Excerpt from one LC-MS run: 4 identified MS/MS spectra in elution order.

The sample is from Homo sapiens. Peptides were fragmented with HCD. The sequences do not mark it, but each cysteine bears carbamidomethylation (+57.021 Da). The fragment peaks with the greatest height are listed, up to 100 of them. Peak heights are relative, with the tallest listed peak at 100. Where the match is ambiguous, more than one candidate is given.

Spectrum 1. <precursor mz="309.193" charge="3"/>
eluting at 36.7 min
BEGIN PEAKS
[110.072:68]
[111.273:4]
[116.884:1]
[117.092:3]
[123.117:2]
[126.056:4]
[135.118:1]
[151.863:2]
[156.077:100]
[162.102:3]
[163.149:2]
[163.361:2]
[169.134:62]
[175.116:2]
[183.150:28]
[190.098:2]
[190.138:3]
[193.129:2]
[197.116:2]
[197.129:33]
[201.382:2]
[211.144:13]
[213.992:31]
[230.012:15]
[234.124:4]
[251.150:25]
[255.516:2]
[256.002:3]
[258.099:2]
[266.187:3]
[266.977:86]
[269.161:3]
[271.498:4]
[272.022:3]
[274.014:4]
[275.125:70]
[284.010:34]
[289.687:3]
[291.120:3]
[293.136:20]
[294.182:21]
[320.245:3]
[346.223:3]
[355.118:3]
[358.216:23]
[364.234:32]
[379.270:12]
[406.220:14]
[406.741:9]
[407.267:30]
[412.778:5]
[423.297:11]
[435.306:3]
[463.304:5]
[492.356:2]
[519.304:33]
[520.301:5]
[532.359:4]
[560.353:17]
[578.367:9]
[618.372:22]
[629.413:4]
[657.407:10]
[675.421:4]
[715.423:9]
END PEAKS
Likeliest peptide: LPPVLLHH
Estimated probability: 99%
Fragment annotation: 156.077: y1, 293.136: y2, 406.220: y3, 519.304: y4, 618.372: y5, 715.423: y6, 358.216: y6^2, 406.741: y7^2, 271.498: y7^3, 211.144: b2, 407.267: b4, 275.125: y2-H2O, 183.150: a2, 379.270: a4, 294.182: int(PPV), 364.234: int(LLH), 423.297: int(PVLL), 463.304: int(VLLH), 560.353: int(PVLLH), 657.407: int(PPVLLH), 110.072: immonium H

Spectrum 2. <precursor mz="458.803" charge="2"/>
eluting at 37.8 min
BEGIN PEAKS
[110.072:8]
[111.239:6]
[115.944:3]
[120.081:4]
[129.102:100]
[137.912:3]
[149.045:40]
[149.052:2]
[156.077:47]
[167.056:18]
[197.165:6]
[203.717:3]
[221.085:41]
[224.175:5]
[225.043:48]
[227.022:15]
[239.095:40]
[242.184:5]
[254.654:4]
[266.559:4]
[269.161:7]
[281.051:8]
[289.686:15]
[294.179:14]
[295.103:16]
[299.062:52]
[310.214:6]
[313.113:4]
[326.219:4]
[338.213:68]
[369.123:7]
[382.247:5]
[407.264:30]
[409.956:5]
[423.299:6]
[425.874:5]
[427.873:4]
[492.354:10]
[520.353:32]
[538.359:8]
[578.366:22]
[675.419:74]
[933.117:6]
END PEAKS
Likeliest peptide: KLPPVLLH
Estimated probability: 98%
Fragment annotation: 156.077: y1, 269.161: y2, 382.247: y3, 578.366: y5, 289.686: y5^2, 675.419: y6, 338.213: y6^2, 242.184: b2, 224.175: b2-H2O, 294.179: int(PPV), 310.214: int(PVL), 407.264: int(LPPV), 423.299: int(PVLL), 110.072: immonium H

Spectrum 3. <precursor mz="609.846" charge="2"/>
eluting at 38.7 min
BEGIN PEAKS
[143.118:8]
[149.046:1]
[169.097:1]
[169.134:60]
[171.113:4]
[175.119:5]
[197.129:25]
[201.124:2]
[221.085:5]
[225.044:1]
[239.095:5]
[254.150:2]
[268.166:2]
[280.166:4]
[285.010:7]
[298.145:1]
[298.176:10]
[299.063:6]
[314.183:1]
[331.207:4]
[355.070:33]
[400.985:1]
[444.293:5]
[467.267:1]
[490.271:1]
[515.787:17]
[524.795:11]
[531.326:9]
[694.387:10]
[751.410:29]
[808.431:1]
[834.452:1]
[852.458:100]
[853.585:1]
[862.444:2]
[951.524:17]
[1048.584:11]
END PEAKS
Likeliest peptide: VAPVTGYSLGVR
Estimated probability: 99%
Fragment annotation: 175.119: y1, 331.207: y3, 444.293: y4, 531.326: y5, 694.387: y6, 751.410: y7, 852.458: y8, 951.524: y9, 1048.584: y10, 524.795: y10^2, 171.113: b2, 268.166: b3, 314.183: y3-NH3, 834.452: y8-H2O, 467.267: y9-H2O^2, 515.787: y10-H2O^2, 143.118: a2, 169.097: int(AP), 169.134: int(PV-CO), 197.129: int(PV), 201.124: int(VT), 280.166: int(PVT-H2O), 298.176: int(PVT)

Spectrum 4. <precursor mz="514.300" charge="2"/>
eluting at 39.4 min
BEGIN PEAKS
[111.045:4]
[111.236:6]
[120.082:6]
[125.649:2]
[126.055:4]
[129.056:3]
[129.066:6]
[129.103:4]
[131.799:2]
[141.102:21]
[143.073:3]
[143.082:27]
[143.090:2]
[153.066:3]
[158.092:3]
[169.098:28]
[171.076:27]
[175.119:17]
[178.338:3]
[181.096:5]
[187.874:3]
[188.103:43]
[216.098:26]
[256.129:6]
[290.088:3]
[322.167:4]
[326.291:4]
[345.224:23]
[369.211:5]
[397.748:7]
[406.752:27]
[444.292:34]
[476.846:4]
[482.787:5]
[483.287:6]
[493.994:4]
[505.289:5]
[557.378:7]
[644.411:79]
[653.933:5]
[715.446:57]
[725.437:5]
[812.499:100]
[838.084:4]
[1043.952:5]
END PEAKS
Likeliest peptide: NTPASLVGLR
Estimated probability: 99%
Fragment annotation: 175.119: y1, 345.224: y3, 444.292: y4, 557.378: y5, 644.411: y6, 715.446: y7, 812.499: y8, 406.752: y8^2, 216.098: b2, 158.092: y1-NH3, 397.748: y8-H2O^2, 188.103: a2, 505.289: p-H2O^2, 141.102: int(PA-CO), 169.098: int(PA), 256.129: int(PAS), 369.211: int(PASL)